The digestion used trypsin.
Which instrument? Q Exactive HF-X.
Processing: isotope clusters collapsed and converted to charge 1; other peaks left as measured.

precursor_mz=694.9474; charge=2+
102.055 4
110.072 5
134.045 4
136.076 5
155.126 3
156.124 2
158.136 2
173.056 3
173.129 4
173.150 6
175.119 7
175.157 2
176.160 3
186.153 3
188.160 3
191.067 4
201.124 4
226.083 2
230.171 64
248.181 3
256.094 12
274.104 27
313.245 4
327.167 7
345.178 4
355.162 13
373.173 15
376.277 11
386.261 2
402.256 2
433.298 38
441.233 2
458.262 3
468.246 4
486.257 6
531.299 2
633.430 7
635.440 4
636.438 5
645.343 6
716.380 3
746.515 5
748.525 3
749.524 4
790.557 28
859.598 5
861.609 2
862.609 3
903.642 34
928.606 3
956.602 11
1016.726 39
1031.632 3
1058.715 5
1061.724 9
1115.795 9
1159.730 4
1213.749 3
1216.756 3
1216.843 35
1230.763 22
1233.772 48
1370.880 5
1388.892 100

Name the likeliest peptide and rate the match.
GDTVLLK(tmt)GK(tmt)
Confidence: very strong
Close rivals: n/a

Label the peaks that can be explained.
376.28: y1; 433.30: y2; 790.56: y3; 903.64: y4; 1016.73: y5; 1115.80: y6; 1216.84: y7; 173.06: b2; 274.10: b3; 373.17: b4; 486.26: b5; 956.60: b7; 256.09: b3-18; 355.16: b4-18; 468.25: b5-18; 345.18: a4; 458.26: a5; 928.61: a7; 1388.89: prec; 173.13: internal TV-28; 201.12: internal TV; 230.17: whole tag

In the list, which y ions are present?
y1, y2, y3, y4, y5, y6 and y7.